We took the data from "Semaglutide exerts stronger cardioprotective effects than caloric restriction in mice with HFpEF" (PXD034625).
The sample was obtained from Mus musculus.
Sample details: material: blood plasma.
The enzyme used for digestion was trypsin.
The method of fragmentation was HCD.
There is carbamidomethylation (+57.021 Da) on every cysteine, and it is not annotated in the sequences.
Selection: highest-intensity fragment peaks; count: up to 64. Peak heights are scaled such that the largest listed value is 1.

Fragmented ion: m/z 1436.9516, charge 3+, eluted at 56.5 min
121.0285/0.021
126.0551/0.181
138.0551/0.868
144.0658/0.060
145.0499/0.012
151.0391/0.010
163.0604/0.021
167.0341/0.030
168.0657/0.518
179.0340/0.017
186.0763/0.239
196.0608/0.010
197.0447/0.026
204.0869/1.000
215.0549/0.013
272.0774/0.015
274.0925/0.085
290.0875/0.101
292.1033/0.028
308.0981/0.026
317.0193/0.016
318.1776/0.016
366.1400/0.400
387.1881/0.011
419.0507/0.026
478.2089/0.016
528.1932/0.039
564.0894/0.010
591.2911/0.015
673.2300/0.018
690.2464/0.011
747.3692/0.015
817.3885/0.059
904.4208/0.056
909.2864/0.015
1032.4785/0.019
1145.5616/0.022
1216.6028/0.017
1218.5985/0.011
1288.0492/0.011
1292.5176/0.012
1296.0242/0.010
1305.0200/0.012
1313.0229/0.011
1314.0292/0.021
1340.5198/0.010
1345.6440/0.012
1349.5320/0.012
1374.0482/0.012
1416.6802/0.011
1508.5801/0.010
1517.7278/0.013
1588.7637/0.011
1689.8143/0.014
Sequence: none found